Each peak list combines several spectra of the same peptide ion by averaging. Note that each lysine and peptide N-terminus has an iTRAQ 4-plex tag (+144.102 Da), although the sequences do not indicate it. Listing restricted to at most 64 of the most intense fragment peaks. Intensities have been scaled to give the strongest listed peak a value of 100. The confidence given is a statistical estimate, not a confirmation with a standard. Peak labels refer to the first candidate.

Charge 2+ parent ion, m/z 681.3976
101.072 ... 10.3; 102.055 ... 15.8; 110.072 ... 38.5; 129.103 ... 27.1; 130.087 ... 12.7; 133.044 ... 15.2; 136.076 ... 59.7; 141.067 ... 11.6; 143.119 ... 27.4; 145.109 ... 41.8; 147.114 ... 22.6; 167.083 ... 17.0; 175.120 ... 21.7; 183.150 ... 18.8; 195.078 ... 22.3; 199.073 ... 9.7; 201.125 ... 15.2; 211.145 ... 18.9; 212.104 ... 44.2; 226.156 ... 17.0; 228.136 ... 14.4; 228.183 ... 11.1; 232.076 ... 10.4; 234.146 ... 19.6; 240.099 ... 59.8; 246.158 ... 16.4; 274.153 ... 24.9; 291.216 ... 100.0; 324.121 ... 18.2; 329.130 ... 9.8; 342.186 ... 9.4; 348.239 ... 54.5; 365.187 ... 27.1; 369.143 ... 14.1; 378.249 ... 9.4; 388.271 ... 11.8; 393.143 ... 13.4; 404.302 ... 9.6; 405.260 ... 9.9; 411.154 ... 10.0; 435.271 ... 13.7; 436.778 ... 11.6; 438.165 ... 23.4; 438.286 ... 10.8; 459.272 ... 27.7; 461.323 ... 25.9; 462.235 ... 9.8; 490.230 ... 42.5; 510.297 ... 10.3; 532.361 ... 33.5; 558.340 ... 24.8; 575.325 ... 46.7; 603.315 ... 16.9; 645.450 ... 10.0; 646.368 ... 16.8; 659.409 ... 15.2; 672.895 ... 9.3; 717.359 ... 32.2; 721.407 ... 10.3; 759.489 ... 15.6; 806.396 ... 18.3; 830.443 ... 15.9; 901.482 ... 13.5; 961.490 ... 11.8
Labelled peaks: 102.06 [imm(E)]; 145.11 [whole tag]; 246.16 [a1+]; 274.15 [b1+]; 291.22 [y1+]; 348.24 [y2+]; 461.32 [y3+]; 462.24 [a3+]; 490.23 [b3+]; 532.36 [y4+]; 575.33 [a4+]; 603.32 [b4+]; 645.45 [y5+]; 672.90 [parent-NH3++]; 717.36 [b5+]; 759.49 [y6+]; 830.44 [b6+]; 901.48 [b7+]
Best match: ESEINIAIGK (confidence 99%)
Molecular formula: C54[13C]6H104N14[15N]2O19 | Theoretical neutral mass: 1360.7806 Da | Explained intensity: 38% | Cleavages seen: 8 of 9

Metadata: In terms of species, the sample is from Plasmodium falciparum. MS/MS fragmentation: HCD.